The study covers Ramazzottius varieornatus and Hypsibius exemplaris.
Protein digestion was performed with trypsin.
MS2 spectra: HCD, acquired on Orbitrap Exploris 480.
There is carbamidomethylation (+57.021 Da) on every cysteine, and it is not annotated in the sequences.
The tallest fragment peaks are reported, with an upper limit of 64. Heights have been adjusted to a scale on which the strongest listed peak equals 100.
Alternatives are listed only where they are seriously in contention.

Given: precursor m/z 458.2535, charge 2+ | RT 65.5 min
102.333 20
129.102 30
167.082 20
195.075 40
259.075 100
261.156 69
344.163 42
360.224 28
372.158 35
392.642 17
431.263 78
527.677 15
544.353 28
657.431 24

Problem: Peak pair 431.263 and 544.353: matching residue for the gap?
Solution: They sit 113.090 apart, and that matches leucine or isoleucine (L/I) (residue mass 113.084).

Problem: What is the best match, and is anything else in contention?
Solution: {"(-17.03)-QM(+15.99)IIAVNK": "99%"}

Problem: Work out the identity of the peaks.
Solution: 129.102 [y1-H2O], 195.075 [b2-CH4SO], 259.075 [b2], 261.156 [y2], 344.163 [a3], 360.224 [y3], 372.158 [b3], 431.263 [y4], 544.353 [y5], 657.431 [y6]